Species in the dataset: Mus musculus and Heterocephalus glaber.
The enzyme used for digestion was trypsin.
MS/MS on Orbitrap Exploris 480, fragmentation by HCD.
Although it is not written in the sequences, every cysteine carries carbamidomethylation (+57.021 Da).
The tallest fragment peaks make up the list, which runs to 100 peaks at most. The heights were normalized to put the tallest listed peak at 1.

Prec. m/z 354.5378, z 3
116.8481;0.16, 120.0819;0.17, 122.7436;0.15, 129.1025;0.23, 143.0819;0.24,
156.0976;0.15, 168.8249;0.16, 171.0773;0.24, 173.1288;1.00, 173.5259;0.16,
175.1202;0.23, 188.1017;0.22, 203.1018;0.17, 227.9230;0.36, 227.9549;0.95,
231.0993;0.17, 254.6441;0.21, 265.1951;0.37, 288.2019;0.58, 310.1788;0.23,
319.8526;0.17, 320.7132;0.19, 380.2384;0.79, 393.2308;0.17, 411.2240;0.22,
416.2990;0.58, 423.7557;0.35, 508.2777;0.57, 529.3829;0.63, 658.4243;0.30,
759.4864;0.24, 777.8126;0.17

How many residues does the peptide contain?
9 residues in total.

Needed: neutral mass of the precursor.
1060.592 Da, from (m/z − 1.00728) × 3.

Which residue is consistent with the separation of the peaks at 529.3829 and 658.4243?
Observed difference: 129.0414. Matching residue: glutamate (E). Residue mass: 129.0426.

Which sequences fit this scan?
{"NTSTELKIR": "99%"}

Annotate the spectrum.
| m/z | ion |
|---|---|
| 380.2384 | y6++ |
| 529.3829 | y4+ |
| 288.2019 | y2+ |
| 416.2990 | y3+ |
| 265.1951 | y4++ |
| 423.7557 | y7++ |
| 658.4243 | y5+ |
| 175.1202 | y1+ |
| 188.1017 | a2+ |
| 320.7132 | y5-H2O++ |
| 231.0993 | internal TE |
| 203.1018 | internal TE-CO |